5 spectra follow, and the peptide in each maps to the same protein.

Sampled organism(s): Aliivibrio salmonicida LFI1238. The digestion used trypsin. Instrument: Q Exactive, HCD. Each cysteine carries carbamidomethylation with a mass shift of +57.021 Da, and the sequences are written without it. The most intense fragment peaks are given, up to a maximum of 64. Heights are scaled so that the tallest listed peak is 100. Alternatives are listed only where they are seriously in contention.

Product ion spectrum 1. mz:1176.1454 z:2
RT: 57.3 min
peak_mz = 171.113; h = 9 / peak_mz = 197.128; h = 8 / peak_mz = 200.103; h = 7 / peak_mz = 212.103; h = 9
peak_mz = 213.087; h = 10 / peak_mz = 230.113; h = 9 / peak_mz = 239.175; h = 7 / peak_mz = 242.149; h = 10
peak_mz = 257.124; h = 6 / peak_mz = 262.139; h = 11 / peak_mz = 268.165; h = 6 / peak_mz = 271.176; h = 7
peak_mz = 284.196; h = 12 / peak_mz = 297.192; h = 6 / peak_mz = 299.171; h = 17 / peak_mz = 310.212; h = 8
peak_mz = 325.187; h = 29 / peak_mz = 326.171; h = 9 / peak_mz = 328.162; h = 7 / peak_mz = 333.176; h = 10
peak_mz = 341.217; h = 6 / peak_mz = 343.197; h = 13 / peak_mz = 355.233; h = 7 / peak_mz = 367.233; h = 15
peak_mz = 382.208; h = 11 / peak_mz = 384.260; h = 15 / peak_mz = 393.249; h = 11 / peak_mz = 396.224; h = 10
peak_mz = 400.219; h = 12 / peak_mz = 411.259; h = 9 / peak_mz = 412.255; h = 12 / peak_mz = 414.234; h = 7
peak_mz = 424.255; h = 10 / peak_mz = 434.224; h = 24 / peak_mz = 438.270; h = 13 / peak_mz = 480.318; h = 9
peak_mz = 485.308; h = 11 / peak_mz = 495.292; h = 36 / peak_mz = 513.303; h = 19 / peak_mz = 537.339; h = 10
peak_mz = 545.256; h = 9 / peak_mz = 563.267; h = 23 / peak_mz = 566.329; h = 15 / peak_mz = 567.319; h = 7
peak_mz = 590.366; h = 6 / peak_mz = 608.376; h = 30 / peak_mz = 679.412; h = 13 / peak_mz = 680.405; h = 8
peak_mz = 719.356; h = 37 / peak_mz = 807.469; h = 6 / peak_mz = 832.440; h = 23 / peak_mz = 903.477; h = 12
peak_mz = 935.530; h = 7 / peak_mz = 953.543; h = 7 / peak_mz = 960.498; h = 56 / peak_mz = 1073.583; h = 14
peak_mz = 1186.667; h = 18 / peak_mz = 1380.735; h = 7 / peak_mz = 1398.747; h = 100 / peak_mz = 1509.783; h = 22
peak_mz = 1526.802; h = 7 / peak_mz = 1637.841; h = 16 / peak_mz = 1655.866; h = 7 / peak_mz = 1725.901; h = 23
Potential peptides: {"GILGATIAQQPDLIGALGVETADK": "near certain, 99%"}
Annotated peaks:
171.11 b2
200.10 internal AQ
212.10 internal GAT-H2O
213.09 internal PD
230.11 internal GAT
242.15 internal LGA
257.12 internal QQ
262.14 y2
284.20 b3
299.17 internal GALG
326.17 internal PDL
328.16 internal AQQ
333.18 y3
341.22 b4
343.20 internal LGAT
355.23 internal ILGA
384.26 a5
412.26 b5
414.23 internal TIAQ
434.22 y4
485.31 a6
495.29 b6-H2O
513.30 b6
545.26 y5-H2O
563.27 y5
608.38 b7-H2O
679.41 b8-H2O
719.36 y7
807.47 b9-H2O
832.44 y8
903.48 y9
935.53 b10-H2O
953.54 b10
960.50 y10
1073.58 y11
1186.67 y12
1380.74 y14-H2O
1398.75 y14
1509.78 y15-NH3
1526.80 y15
1637.84 y16-NH3
1725.90 y17

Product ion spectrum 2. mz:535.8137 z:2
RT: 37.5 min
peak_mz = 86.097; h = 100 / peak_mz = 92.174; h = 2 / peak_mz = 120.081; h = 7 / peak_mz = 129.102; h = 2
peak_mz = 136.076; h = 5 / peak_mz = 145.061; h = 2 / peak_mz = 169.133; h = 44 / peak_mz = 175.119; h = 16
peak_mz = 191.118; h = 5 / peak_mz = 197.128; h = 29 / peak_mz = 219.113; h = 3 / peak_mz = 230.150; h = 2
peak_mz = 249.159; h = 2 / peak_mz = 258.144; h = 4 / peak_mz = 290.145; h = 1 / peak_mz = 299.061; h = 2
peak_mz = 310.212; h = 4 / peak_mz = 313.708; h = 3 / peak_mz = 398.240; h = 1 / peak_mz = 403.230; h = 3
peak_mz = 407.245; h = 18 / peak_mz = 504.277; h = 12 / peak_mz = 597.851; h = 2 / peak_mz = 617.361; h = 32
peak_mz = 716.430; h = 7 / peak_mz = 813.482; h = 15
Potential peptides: {"SGIPVLTLDR": "near certain, 99%"}
Annotated peaks:
86.10 L/I immonium
145.06 b2
169.13 internal PV-CO
175.12 y1
197.13 internal PV
230.15 a3
258.14 b3
290.15 y2
310.21 internal IPV
398.24 y7-H2O^2+
403.23 y3
407.25 y7^2+
504.28 y4
617.36 y5
716.43 y6
813.48 y7

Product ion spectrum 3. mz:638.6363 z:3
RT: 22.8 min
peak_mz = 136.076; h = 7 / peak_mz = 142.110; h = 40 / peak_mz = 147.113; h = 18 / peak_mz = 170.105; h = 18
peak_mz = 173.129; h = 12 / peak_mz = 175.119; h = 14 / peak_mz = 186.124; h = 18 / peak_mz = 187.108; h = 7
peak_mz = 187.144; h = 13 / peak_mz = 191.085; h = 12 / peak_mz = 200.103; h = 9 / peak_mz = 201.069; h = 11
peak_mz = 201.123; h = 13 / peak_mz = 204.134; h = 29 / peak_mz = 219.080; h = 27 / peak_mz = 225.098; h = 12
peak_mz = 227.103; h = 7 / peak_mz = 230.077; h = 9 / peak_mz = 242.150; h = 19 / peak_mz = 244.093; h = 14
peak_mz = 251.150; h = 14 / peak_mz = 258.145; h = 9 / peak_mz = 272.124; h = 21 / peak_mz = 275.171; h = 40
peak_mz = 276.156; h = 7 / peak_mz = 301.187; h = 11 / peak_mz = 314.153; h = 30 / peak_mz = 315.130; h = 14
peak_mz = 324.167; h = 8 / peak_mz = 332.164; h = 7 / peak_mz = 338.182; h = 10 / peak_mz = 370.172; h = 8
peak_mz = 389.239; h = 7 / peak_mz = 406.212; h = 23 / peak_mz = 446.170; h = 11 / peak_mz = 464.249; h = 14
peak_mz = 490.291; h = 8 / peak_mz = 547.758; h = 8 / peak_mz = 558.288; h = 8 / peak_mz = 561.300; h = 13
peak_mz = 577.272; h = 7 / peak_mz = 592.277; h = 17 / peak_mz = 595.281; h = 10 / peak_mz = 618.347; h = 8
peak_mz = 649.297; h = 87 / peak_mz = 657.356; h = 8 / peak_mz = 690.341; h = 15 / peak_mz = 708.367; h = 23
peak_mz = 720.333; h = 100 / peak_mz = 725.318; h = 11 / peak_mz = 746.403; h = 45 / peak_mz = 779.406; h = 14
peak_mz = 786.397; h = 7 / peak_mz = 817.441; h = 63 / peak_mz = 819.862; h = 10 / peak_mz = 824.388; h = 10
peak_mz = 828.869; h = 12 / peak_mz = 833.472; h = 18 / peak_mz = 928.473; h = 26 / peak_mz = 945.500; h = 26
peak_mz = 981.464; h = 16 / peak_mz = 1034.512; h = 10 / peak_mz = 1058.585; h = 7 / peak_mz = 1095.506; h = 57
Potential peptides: {"GDVVSHIASDNVAGGEMAGK": "near certain, 99%"}
Annotated peaks:
147.11 y1
186.12 y2-H2O
187.11 y2-NH3
204.13 y2
225.10 internal SH
230.08 internal DN
244.09 internal GGE
251.15 internal HI
258.15 y3-NH3
272.12 b3
275.17 y3
315.13 internal AGGE
324.17 internal VSH
338.18 internal SHI
406.21 y4
577.27 b6-H2O
592.28 y6
595.28 b6
649.30 y7
708.37 b7
720.33 y8
779.41 b8
981.46 b10
1095.51 b11
Apparently also in the isolation window: MSIQAGAQTLEK, charge 2, m/z 638.83; its peaks: b2 219.08, y2 276.16, b3 332.16, y3 389.24, y5 618.35, y7 746.40, y8 817.44, y9 945.50, y10 1058.59

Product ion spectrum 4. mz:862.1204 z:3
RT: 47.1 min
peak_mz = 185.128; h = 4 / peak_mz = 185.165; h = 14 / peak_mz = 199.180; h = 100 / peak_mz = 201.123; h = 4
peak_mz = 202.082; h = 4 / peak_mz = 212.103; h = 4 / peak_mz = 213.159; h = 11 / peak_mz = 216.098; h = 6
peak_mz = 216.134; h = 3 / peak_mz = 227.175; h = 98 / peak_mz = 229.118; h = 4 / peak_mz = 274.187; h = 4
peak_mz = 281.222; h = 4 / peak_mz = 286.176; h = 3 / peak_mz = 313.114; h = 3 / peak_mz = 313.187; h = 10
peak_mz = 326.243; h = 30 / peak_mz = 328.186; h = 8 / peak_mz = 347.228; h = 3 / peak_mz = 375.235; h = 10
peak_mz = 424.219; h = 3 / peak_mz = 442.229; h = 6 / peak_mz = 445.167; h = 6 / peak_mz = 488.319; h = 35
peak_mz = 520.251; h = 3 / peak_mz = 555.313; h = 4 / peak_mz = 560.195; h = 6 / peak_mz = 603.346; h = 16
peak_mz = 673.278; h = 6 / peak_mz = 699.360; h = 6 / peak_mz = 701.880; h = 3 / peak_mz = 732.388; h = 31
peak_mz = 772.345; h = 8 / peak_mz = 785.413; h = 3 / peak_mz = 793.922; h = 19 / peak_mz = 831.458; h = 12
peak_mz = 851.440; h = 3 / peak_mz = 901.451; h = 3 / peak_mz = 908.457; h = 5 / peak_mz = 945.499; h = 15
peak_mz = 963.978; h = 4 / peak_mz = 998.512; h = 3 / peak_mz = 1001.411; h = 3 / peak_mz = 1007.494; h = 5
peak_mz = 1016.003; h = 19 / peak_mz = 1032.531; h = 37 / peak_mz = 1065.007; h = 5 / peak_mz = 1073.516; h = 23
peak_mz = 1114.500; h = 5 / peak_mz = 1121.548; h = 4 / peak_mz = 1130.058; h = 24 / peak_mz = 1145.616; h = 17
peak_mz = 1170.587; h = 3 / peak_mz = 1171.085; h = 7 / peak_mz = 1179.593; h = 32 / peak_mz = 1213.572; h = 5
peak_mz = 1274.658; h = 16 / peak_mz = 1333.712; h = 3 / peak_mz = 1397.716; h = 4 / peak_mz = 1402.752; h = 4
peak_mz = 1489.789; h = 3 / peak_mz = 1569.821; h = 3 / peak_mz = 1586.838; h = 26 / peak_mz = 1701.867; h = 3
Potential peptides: {"LIVLDSQNDPSKELSNVEDLTVR": "near certain, 99%"}
Annotated peaks:
185.17 internal IV-CO
199.18 a2
201.12 internal LS
202.08 internal SN
213.16 internal IV
216.10 internal SQ
216.13 internal SK
227.18 b2
229.12 internal LD
274.19 y2
313.19 internal PSK
326.24 b3
328.19 internal VLD
375.24 y3
442.23 internal PSKE
445.17 internal DSQN
488.32 y4
555.31 internal PSKEL
603.35 y5
701.88 y12^2+
732.39 y6
785.41 y14-NH3^2+
793.92 y14^2+
831.46 y7
851.44 y15^2+
908.46 y16^2+
945.50 y8
963.98 y17-NH3^2+
998.51 b9
1007.49 y18-NH3^2+
1016.00 y18^2+
1032.53 y9
1065.01 y19-NH3^2+
1073.52 y19^2+
1121.55 y20-NH3^2+
1130.06 y20^2+
1145.62 y10
1170.59 y21-H2O^2+
1171.09 y21-NH3^2+
1179.59 y21^2+
1274.66 y11
1402.75 y12
1489.79 y13
1569.82 y14-NH3
1586.84 y14
1701.87 y15

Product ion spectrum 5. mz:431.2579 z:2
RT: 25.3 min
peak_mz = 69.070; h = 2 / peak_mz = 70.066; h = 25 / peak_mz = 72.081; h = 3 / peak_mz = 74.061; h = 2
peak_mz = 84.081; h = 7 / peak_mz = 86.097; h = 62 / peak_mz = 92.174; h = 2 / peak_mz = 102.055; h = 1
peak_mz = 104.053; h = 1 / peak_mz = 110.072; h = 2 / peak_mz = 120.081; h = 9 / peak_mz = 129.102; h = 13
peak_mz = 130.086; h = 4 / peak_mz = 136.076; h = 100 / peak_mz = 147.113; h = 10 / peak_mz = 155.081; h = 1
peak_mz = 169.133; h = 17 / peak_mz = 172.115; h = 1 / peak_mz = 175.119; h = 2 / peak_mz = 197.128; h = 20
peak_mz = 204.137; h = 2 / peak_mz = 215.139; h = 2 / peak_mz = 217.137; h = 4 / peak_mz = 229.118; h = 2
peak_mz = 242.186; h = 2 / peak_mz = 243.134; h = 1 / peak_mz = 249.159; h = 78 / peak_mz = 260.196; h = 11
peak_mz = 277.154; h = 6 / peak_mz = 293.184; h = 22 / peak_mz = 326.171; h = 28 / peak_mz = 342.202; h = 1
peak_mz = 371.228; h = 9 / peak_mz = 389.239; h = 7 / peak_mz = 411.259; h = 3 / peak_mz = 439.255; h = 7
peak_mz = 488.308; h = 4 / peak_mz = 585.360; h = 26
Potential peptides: {"YIPVELK": "near certain, 99%"}
Annotated peaks:
70.07 P immonium
72.08 V immonium
84.08 K-NH3 immonium
86.10 L/I immonium
102.06 E immonium
129.10 y1-H2O
130.09 y1-NH3
136.08 Y immonium
147.11 y1
169.13 internal PV-CO
197.13 internal PV
215.14 internal EL-CO
229.12 internal VE
242.19 y2-H2O
243.13 internal EL
249.16 a2
260.20 y2
277.15 b2
293.18 y5^2+
326.17 internal PVE
342.20 internal VEL
371.23 y3-H2O
389.24 y3
439.26 internal IPVE
488.31 y4
585.36 y5

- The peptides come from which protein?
  Autoinducer 2-binding periplasmic protein LuxP (rbsB, B6EKG9).

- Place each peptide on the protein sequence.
  LIVLDSQNDPSKELSNVEDLTVR (57-79), SGIPVLTLDR (104-113), GDVVSHIASDNVAGGEMAGK (118-137), GILGATIAQQPDLIGALGVETADK (249-272), YIPVELK (282-288).

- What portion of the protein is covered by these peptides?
  A total of 84 of 292 residues (29%).